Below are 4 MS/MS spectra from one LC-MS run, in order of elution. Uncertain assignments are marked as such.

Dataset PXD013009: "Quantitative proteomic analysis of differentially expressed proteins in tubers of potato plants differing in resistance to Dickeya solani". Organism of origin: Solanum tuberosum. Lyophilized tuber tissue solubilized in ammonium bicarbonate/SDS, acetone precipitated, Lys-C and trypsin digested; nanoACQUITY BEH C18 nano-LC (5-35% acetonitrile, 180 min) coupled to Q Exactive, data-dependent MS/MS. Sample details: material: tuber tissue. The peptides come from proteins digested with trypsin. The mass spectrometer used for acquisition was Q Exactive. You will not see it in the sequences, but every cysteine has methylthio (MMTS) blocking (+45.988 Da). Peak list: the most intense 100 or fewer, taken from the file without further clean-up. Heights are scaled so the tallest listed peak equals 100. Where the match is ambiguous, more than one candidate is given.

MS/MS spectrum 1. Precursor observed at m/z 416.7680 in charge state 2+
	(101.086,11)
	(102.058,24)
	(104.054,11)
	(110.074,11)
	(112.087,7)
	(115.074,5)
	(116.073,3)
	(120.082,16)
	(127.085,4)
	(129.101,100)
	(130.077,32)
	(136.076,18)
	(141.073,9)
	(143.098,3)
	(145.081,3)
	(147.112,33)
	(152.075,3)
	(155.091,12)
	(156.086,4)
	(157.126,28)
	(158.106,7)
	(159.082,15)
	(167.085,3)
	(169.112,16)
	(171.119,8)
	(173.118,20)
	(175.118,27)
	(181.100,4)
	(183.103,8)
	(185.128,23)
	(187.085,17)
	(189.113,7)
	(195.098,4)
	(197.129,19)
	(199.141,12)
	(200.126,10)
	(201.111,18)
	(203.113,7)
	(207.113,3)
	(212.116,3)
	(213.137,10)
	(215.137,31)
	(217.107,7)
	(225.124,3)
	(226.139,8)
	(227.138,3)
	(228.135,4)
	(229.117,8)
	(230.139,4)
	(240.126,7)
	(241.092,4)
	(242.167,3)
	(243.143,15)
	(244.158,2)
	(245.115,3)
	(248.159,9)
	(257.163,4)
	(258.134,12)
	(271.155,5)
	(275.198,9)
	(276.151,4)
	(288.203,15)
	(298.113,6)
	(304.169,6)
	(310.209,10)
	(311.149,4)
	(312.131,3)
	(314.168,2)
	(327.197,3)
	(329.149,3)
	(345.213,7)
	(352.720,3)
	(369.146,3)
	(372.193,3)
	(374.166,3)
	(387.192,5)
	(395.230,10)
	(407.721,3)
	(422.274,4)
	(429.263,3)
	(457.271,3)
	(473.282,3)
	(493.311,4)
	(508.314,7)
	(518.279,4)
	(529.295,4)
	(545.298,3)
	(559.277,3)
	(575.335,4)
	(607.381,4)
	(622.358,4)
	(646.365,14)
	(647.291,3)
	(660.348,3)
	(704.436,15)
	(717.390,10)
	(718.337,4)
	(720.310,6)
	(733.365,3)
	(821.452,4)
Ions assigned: 147.112 (y1), 248.159 (y2), 395.230 (y3), 508.314 (y4), 607.381 (y5), 704.436 (y6), 352.720 (y6++), 129.101 (y1-H2O), 120.082 (imm. F)
Call: KPVIFTK
Probability correct: 90%

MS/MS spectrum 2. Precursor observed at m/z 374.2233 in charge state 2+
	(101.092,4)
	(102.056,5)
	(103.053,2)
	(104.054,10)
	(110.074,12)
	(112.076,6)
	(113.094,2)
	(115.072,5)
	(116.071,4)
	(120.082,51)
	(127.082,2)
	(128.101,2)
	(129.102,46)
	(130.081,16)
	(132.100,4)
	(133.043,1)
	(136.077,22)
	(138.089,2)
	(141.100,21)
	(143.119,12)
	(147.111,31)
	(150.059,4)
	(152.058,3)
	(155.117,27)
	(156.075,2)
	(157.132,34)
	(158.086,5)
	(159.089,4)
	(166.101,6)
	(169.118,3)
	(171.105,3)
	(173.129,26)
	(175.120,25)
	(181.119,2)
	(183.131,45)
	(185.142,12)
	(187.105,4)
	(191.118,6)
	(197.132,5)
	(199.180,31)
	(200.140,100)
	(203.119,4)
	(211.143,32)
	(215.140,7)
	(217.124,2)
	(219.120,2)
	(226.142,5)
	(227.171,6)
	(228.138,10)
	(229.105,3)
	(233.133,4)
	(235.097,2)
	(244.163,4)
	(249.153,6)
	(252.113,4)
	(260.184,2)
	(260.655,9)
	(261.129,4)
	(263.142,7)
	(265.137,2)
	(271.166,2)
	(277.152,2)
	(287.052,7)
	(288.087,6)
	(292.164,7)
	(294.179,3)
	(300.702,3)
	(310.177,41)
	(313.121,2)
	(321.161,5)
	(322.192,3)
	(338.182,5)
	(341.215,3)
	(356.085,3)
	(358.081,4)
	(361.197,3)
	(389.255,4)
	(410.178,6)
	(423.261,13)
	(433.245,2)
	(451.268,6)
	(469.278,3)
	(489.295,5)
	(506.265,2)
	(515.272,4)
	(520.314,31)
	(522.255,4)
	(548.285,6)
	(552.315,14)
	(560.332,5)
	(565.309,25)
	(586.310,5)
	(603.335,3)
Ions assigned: none
Call: not identified

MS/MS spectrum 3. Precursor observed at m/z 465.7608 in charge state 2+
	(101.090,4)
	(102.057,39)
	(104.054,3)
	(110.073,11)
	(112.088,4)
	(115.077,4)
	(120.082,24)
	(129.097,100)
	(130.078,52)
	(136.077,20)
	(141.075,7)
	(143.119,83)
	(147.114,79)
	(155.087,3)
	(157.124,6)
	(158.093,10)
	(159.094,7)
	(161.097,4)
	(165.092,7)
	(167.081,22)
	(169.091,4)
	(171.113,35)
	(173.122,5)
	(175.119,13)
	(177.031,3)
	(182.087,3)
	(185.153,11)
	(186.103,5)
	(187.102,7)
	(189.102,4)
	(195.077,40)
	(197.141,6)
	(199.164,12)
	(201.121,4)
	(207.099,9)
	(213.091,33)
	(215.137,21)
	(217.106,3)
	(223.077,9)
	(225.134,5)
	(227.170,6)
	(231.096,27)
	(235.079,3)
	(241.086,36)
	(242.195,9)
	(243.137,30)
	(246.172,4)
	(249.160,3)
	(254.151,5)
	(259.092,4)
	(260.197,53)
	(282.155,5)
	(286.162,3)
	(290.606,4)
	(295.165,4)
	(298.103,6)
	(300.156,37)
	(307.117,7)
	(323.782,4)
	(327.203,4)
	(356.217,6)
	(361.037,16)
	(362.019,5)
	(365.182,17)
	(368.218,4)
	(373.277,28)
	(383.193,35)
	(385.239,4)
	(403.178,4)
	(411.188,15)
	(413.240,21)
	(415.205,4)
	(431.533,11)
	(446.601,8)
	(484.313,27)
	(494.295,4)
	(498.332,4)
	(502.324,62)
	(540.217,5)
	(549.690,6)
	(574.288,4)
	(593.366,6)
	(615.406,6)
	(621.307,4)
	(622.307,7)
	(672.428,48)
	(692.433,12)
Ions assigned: 147.114 (y1), 260.197 (y2), 373.277 (y3), 502.324 (y4), 615.406 (y5), 672.428 (y6), 259.092 (b2), 484.313 (y4-H2O), 298.103 (b3-H2O), 411.188 (b4-H2O), 102.057 (a1), 231.096 (a2), 300.156 (internal EGI), 356.217 (internal IEL), 413.240 (internal GIEL)
Call: EEGIELLK
Probability correct: 90%

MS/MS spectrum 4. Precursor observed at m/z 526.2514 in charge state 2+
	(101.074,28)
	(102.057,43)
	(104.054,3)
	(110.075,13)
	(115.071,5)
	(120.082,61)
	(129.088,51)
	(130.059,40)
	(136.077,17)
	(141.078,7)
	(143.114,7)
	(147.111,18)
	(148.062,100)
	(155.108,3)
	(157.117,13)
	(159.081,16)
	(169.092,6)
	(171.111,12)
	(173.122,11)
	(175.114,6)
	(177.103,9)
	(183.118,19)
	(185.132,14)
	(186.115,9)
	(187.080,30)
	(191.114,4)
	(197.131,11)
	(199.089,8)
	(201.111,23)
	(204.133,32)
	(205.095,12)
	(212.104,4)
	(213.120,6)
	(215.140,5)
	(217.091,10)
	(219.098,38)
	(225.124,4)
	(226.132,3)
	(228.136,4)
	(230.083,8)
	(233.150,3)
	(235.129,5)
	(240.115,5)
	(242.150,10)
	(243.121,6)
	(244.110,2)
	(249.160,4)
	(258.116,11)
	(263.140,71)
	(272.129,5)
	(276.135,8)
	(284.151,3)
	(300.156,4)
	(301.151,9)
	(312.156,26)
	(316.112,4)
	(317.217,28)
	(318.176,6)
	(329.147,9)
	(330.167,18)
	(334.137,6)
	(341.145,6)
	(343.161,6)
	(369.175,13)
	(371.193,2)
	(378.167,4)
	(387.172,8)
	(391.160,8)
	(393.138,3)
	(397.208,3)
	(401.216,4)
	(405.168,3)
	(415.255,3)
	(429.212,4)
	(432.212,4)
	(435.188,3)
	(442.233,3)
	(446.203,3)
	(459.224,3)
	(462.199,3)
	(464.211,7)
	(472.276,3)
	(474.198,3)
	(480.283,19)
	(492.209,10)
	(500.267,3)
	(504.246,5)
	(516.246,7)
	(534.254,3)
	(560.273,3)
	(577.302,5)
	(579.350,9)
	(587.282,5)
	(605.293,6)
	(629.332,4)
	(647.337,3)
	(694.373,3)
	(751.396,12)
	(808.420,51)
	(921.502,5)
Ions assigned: 148.062 (y1), 219.098 (y2), 405.168 (y4), 330.167 (b3), 500.267 (b5), 647.337 (b6), 316.112 (y3-H2O), 312.156 (b3-H2O), 629.332 (b6-H2O), 472.276 (a5), 276.135 (internal GFA), 300.156 (internal ELG), 391.160 (internal GFAD), 102.057 (imm. E), 120.082 (imm. F)
Call: LSELGFADAE
Probability correct: 65%
Close rivals: other (35%)